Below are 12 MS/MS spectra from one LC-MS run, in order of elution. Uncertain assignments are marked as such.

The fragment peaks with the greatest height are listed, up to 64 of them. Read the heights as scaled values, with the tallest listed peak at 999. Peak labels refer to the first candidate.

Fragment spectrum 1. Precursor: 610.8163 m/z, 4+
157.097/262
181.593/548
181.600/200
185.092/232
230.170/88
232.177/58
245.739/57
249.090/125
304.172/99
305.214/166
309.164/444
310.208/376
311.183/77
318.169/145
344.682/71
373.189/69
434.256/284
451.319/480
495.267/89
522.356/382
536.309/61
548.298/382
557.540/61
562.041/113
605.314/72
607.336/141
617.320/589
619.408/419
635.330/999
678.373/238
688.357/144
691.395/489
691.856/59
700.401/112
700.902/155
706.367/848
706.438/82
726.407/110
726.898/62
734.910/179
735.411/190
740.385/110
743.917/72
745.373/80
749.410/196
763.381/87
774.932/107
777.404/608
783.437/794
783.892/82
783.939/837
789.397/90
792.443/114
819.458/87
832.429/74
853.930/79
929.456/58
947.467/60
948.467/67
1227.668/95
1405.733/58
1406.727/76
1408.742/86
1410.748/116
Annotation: 451.319 (y1), 522.356 (y2), 619.408 (y3), 310.208 (y3^2+), 706.438 (y4), 691.856 (y10^2+), 740.385 (y11^2+), 783.892 (y12^2+), 832.429 (y13^2+), 434.256 (b1), 548.298 (b2), 635.330 (b3), 706.367 (b4), 777.404 (b5), 536.309 (y8-H3PO4^2+), 691.395 (y11-H3PO4^2+), 734.910 (y12-H3PO4^2+), 783.437 (y13-H3PO4^2+), 617.320 (b3-H2O), 688.357 (b4-H2O), 607.336 (a3), 678.373 (a4), 749.410 (a5), 157.097 (int(PS-CO)), 185.092 (int(PS)), 311.183 (int(PGR)), 495.267 (int(PSPGR)), 305.214 (intact tag), 735.411 (y12-H3PO4^2+ iso1), 783.939 (y13-H3PO4^2+ iso1)
Peptide: (+304.21)-ENSAAPSPGRPQS(+79.97)ASPAK(+304.21)
Estimated confidence: 60%
Runners-up: (+304.21)-ENSAAPSPGRPQSAS(+79.97)PAK(+304.21), probability 35%

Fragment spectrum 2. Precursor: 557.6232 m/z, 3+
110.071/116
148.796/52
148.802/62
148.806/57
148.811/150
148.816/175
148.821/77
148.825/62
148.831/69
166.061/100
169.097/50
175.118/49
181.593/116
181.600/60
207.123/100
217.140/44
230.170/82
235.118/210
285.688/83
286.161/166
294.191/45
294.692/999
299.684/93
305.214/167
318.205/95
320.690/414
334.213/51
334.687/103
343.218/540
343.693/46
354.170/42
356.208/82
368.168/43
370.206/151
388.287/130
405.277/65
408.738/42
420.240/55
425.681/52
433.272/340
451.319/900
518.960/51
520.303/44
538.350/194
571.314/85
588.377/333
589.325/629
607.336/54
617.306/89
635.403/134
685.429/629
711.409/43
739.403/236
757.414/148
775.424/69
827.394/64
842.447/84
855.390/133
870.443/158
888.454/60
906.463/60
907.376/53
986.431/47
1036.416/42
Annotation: 451.319 (y1), 588.377 (y2), 294.692 (y2^2+), 685.429 (y3), 343.218 (y3^2+), 408.738 (y4^2+), 433.272 (b1), 520.303 (b2), 855.390 (b5), 986.431 (b6), 589.325 (b3-H3PO4), 757.414 (b5-H3PO4), 888.454 (b6-H3PO4), 405.277 (a1), 827.394 (a5), 169.097 (int(PA)), 207.123 (int(PH-CO)), 235.118 (int(PH)), 110.071 (Imm-H), 305.214 (intact tag)
Peptide: (+304.21)-QSS(+79.97)PAMPHK(+304.21)
Estimated confidence: 98%
Runners-up: n/a
Explained intensity: 57%

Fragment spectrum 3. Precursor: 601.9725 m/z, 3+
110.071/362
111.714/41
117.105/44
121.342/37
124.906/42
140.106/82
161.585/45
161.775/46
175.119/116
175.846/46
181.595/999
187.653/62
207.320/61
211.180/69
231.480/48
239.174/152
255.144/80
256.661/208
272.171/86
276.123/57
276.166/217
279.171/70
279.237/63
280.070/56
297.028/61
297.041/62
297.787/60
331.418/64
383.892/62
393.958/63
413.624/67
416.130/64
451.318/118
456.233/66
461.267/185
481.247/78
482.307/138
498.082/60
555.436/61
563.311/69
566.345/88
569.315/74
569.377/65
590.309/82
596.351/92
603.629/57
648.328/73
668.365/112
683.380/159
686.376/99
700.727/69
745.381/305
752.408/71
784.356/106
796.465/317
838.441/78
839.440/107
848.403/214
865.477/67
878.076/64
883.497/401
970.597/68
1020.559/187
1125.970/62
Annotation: 175.119 (y1), 272.171 (y2), 482.307 (y4), 596.351 (y5), 683.380 (y6), 796.465 (y7), 883.497 (y8), 1020.559 (y9), 784.356 (b4), 255.144 (y2-NH3), 461.267 (b2-H3PO4), 686.376 (b4-H3PO4), 569.315 (prec-H3PO4^3+), 110.071 (Imm-H)
Peptide: (+304.21)-SS(+79.97)PQHSLSNPLPR
Estimated confidence: 75%
Runners-up: (+304.21)-S(+79.97)SPQHSLSNPLPR, probability 25%

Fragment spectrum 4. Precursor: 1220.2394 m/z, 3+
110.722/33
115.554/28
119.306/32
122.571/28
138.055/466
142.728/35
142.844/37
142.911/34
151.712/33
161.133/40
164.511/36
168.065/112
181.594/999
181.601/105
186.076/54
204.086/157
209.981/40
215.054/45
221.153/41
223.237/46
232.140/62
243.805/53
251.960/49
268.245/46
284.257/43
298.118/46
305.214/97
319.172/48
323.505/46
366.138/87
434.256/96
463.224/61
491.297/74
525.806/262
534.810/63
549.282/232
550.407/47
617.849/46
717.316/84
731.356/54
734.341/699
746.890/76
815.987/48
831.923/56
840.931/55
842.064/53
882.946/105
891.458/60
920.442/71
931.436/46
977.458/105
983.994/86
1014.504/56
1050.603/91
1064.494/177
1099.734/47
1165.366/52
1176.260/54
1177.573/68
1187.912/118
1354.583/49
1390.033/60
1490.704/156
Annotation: 232.140 (y2), 319.172 (y3), 463.224 (y5), 734.341 (y8), 920.442 (y10), 977.458 (y11), 1064.494 (y12), 1177.573 (y13), 1490.704 (y16), 434.256 (b1), 549.282 (b2), 491.297 (b3^2+), 731.356 (b7^2+), 717.316 (y8-NH3), 1050.603 (b4-H3PO4), 525.806 (b4-H3PO4^2+), 617.849 (b6-H3PO4^2+), 746.890 (b8-H3PO4^2+), 840.931 (b10-H3PO4^2+), 891.458 (b11-H3PO4^2+), 931.436 (b11-H2O^2+), 305.214 (intact tag)
Peptide: (+304.21)-EDK(+304.21)S(+79.97)PSEESTTTTSPESISGSVPSSGSSGR
Estimated confidence: 95%
Runners-up: n/a
Explained intensity: 43%

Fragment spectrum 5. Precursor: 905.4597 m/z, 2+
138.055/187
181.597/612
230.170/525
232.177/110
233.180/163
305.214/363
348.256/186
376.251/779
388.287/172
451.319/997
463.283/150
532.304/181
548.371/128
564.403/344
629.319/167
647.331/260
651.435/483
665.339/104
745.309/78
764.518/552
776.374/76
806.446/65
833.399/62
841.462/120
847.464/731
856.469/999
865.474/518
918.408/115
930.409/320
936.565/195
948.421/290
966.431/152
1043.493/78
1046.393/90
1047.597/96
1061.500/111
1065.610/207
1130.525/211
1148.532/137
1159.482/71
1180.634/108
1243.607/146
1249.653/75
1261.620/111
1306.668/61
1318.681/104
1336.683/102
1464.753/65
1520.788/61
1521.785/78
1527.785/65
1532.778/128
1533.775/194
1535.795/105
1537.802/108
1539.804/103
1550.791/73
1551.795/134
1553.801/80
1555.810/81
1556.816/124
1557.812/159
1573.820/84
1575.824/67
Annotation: 451.319 (y1), 564.403 (y2), 651.435 (y3), 764.518 (y4), 936.565 (y6), 1065.610 (y7), 1180.634 (y8), 376.251 (b1), 463.283 (b2), 745.309 (b4), 1046.393 (b7), 1159.482 (b8), 1047.597 (y7-H2O), 1249.653 (y9-H3PO4), 1336.683 (y10-H3PO4), 532.304 (b3-H3PO4), 647.331 (b4-H3PO4), 776.374 (b5-H3PO4), 833.399 (b6-H3PO4), 948.421 (b7-H3PO4), 1061.500 (b8-H3PO4), 1148.532 (b9-H3PO4), 1261.620 (b10-H3PO4), 348.256 (a1), 856.469 (prec-H3PO4^2+), 305.214 (intact tag)
Peptide: (+304.21)-ASS(+79.97)DEGDLSLK(+304.21)
Estimated confidence: 99%
Runners-up: n/a
Explained intensity: 52%

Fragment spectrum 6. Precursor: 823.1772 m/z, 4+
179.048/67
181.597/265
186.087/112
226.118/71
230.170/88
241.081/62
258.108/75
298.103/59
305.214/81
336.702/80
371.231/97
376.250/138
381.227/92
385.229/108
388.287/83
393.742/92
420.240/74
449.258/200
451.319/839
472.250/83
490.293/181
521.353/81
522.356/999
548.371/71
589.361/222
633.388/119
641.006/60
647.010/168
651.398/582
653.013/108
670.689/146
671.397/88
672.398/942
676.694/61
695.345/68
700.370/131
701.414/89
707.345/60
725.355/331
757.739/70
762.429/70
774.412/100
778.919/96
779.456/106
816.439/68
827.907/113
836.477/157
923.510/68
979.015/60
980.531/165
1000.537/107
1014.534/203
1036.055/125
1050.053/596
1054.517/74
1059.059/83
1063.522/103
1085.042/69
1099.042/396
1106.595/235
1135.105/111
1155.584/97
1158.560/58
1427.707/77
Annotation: 451.319 (y1), 522.356 (y2), 651.398 (y3), 779.456 (y4), 836.477 (y5), 923.510 (y6), 980.531 (y7), 376.250 (b1), 490.293 (b2), 589.361 (b3), 827.907 (b12^2+), 1063.522 (b17^2+), 1099.042 (b18^2+), 1155.584 (b19^2+), 633.388 (y3-H2O), 762.429 (y4-NH3), 381.227 (y4-H2O^2+), 672.398 (b4-H3PO4), 778.919 (b12-H3PO4^2+), 979.015 (b16-H3PO4^2+), 1014.534 (b17-H3PO4^2+), 1054.517 (b17-H2O^2+), 1050.053 (b18-H3PO4^2+), 1106.595 (b19-H3PO4^2+), 1135.105 (b20-H3PO4^2+), 186.087 (int(GQ)), 226.118 (int(PQ)), 258.108 (int(QE)), 305.214 (intact tag)
Peptide: (+304.21)-ANVT(+79.97)PQSSSELRPTTTAALGSGQEAK(+304.21)
Estimated confidence: 99%
Runners-up: n/a
Explained intensity: 67%

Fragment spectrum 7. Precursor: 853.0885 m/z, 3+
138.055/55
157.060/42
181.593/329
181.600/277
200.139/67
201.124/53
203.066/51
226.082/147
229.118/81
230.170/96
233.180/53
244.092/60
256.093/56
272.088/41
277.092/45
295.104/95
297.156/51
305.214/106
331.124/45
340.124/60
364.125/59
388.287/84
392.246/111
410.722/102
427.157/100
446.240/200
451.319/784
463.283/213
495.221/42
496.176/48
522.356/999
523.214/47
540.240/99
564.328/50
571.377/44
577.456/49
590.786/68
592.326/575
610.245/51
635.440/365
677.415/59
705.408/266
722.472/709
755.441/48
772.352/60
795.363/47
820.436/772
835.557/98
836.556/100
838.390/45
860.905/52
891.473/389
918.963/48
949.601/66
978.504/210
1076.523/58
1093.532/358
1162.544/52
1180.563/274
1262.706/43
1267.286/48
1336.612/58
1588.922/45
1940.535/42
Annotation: 451.319 (y1), 522.356 (y2), 635.440 (y3), 722.472 (y4), 835.557 (y5), 949.601 (y6), 392.246 (b1), 463.283 (b2), 592.326 (b3), 705.408 (b4), 820.436 (b5), 891.473 (b6), 978.504 (b7), 1093.532 (b8), 1180.563 (b9), 860.905 (y14-NH3^2+), 1162.544 (b9-H2O), 1336.612 (b11-H3PO4), 564.328 (a3), 677.415 (a4), 201.124 (int(LS)), 203.066 (int(SD)), 229.118 (int(LD)), 305.214 (intact tag), 836.556 (y5 iso1)
Peptide: (+304.21)-SAELDASDSSS(+79.97)SSNLSLAK(+304.21)
Estimated confidence: 35%
Runners-up: (+304.21)-SAELDASDSSSSS(+79.97)NLSLAK(+304.21), probability 25%; (+304.21)-SAELDASDSSSS(+79.97)SNLSLAK(+304.21), probability 20%; (+304.21)-SAELDASDSS(+79.97)SSSNLSLAK(+304.21), probability 15%

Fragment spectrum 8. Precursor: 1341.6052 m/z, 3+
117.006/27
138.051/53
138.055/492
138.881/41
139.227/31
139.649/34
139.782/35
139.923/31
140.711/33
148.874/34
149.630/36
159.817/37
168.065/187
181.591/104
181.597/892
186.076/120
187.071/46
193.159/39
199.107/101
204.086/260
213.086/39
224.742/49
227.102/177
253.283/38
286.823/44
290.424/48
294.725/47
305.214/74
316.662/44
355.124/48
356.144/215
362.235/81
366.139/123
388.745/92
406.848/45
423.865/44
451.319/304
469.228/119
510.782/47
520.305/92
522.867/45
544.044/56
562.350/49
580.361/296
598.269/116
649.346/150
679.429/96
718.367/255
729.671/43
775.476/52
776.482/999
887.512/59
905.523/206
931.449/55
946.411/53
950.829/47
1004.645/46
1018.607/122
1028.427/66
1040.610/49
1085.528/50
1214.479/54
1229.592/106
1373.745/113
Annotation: 451.319 (y1), 580.361 (y2), 679.429 (y3), 776.482 (y4), 388.745 (y4^2+), 905.523 (y5), 1018.607 (y6), 1373.745 (y9), 362.235 (b1), 520.305 (b3), 649.346 (b4), 1028.427 (b7), 1214.479 (b9), 562.350 (y2-H2O), 887.512 (y5-H2O), 718.367 (b5-H3PO4), 1229.592 (b10-H3PO4), 187.071 (int(EG)), 199.107 (int(TP)), 213.086 (int(PD)), 227.102 (int(PE)), 356.144 (int(PEE)), 469.228 (int(PEEL)), 598.269 (int(PEELE)), 305.214 (intact tag)
Peptide: (+304.21)-GSAES(+79.97)PDEGITTTEGEGEC(+57.02)EQTPEELEPVEK(+304.21)
Estimated confidence: 90%
Runners-up: n/a
Explained intensity: 53%

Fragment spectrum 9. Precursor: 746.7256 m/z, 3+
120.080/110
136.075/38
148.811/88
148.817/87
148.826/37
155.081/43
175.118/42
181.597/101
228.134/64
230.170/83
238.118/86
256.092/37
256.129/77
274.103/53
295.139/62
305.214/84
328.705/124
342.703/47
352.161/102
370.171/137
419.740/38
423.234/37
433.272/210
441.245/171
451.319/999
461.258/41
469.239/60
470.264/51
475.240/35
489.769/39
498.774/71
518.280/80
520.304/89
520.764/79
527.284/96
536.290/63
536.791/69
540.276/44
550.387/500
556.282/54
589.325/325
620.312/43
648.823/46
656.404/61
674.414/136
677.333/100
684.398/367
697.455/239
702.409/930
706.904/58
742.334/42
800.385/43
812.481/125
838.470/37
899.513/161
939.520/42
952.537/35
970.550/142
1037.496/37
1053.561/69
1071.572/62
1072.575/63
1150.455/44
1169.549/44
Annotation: 451.319 (y1), 550.387 (y2), 697.455 (y3), 812.481 (y4), 899.513 (y5), 970.550 (y6), 433.272 (b1), 520.304 (b2), 800.385 (b4), 1169.549 (b9), 952.537 (y6-H2O), 589.325 (b3-H3PO4), 702.409 (b4-H3PO4), 1037.496 (b7-H2O), 1071.572 (b9-H3PO4), 155.081 (int(PG)), 228.134 (int(GVA)), 238.118 (int(PGT-H2O)), 256.092 (int(ASD-H2O)), 256.129 (int(PGT)), 274.103 (int(ASD)), 370.171 (int(PGTGG)), 469.239 (int(PGTGGV)), 120.080 (Imm-F), 305.214 (intact tag), 1072.575 (b9-H3PO4 iso1)
Peptide: (+304.21)-QSS(+79.97)LPGTGGVASDFVK(+304.21)
Estimated confidence: 98%
Runners-up: n/a
Explained intensity: 63%

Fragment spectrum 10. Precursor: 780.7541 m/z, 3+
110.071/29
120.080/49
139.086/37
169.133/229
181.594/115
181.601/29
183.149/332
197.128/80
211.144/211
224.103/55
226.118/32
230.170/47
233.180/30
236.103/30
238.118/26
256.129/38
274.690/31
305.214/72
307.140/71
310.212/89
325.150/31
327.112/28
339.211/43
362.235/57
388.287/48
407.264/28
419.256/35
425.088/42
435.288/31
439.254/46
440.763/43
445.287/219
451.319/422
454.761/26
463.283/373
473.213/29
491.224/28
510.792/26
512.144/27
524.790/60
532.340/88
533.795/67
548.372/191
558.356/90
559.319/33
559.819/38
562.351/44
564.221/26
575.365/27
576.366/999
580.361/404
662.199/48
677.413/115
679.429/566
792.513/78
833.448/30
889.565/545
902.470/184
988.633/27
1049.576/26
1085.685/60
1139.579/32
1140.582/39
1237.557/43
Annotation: 451.319 (y1), 580.361 (y2), 679.429 (y3), 792.513 (y4), 889.565 (y5), 445.287 (y5^2+), 988.633 (y6), 1085.685 (y7), 362.235 (b1), 463.283 (b2), 576.366 (b3), 833.448 (b5), 562.351 (y2-H2O), 558.356 (b3-H2O), 902.470 (b6-H3PO4), 1237.557 (b9-H2O), 435.288 (a2), 548.372 (a3), 169.133 (int(PV-CO)), 183.149 (int(IP-CO)), 197.128 (int(PV)), 211.144 (int(IP)), 238.118 (int(PGT-H2O)), 256.129 (int(PGT)), 310.212 (int(VPI)), 407.264 (int(PVPI)), 425.088 (int(PC(+57.02)S(+79.97))), 439.254 (int(PIVE)), 305.214 (intact tag)
Peptide: (+304.21)-GTIPC(+57.02)S(+79.97)PGTPVPIVEK(+304.21)
Estimated confidence: 95%
Runners-up: n/a
Explained intensity: 79%

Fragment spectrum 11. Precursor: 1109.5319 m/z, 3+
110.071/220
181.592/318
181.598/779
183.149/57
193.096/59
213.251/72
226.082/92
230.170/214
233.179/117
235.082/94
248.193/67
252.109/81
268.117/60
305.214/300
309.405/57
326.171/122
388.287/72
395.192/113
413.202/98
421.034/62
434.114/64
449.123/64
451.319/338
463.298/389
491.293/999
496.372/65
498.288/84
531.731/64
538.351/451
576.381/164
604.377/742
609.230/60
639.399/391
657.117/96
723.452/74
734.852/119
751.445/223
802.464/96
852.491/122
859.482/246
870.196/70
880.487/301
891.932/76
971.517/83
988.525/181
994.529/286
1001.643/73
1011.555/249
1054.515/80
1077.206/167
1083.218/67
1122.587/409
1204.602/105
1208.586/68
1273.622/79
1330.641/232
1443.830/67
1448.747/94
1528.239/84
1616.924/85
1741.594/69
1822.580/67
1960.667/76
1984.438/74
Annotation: 451.319 (y1), 538.351 (y2), 639.399 (y3), 802.464 (y4), 859.482 (y5), 988.525 (y6), 1204.602 (y8), 491.293 (b1), 604.377 (b2), 751.445 (b3), 880.487 (b4), 994.529 (b5), 1122.587 (b6), 1273.622 (y9-H3PO4), 1330.641 (y10-H3PO4), 463.298 (a1), 576.381 (a2), 723.452 (a3), 852.491 (a4), 252.109 (int(NH)), 326.171 (int(PLD)), 413.202 (int(PLDS)), 110.071 (Imm-H), 305.214 (intact tag)
Peptide: (+304.21)-WIFENQPLDSINHGS(+79.97)TDEGYTSK(+304.21)
Estimated confidence: 90%
Runners-up: n/a
Explained intensity: 60%

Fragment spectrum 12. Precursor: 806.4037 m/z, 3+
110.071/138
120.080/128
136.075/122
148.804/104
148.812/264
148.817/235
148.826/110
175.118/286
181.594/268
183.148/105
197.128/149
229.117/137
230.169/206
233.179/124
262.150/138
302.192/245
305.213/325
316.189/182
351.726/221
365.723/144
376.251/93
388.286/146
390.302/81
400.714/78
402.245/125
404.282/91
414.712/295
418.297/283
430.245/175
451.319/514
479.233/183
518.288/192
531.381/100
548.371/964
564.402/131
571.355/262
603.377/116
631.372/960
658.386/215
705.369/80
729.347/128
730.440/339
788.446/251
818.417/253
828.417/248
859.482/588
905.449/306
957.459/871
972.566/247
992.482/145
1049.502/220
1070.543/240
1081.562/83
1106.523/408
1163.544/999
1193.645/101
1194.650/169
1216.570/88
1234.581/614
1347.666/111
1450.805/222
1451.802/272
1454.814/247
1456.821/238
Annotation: 175.118 (y1), 262.150 (y2), 571.355 (y5), 658.386 (y6), 818.417 (y7), 905.449 (y8), 992.482 (y9), 1049.502 (y10), 1106.523 (y11), 1163.544 (y12), 1234.581 (y13), 1347.666 (y14), 729.347 (b4), 828.417 (b5), 957.459 (b6), 1070.543 (b7), 1216.570 (y13-H2O), 518.288 (b3-H3PO4), 631.372 (b4-H3PO4), 730.440 (b5-H3PO4), 859.482 (b6-H3PO4), 972.566 (b7-H3PO4), 197.128 (int(PV)), 229.117 (int(VE)), 305.213 (intact tag)
Peptide: (+304.21)-SGS(+79.97)IVELLAGGGSSC(+57.02)SPVLSR
Estimated confidence: 55%
Runners-up: (+304.21)-S(+79.97)GSIVELLAGGGSSC(+57.02)SPVLSR, probability 40%

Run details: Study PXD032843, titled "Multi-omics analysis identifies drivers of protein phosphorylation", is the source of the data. The sample originates from Mus musculus. Sample conditions: strain: Collaborative Cross strains (mixed in multiplex); material: heart; treatment: fasted 6 hours; extract: Fe-NTA phosphopeptide enrichment; multiplexed samples: male and female mice of 58 Collaborative Cross strains plus pooled reference. Protease used: trypsin. Ions fragmented via HCD.